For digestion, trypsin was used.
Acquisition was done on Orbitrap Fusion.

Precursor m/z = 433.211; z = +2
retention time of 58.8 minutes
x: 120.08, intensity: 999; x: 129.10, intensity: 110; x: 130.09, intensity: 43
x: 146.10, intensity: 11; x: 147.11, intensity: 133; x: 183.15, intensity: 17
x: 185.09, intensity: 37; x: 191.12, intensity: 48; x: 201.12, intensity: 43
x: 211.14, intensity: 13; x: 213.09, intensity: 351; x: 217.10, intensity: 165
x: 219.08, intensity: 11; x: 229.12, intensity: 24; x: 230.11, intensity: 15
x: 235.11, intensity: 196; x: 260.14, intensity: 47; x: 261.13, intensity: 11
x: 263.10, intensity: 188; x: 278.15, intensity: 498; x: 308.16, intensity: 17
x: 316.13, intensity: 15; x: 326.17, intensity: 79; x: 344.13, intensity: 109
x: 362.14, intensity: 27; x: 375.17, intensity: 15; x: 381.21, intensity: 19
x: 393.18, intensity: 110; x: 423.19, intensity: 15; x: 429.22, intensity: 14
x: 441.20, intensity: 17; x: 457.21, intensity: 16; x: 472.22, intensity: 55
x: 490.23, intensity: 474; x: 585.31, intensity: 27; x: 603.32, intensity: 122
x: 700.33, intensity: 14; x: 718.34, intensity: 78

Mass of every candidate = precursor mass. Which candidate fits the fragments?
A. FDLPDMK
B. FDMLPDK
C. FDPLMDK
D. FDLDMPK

The answer is A, FDLPDMK.

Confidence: near certain
Peak labels: 120.08 (imm F) | 129.10 (y1-H2O) | 130.09 (y1-NH3) | 147.11 (y1) | 183.15 (internal LP-CO) | 185.09 (internal PD-CO) | 201.12 (internal DL-CO) | 211.14 (internal LP) | 213.09 (internal PD) | 229.12 (internal DL) | 235.11 (a2) | 260.14 (y2-H2O) | 261.13 (y2-NH3) | 263.10 (b2) | 278.15 (y2) | 326.17 (internal DLP) | 344.13 (internal PDM) | 375.17 (y3-H2O) | 393.18 (y3) | 441.20 (internal DLPD) | 457.21 (internal LPDM) | 472.22 (y4-H2O) | 490.23 (y4) | 585.31 (y5-H2O) | 603.32 (y5) | 700.33 (y6-H2O) | 718.34 (y6)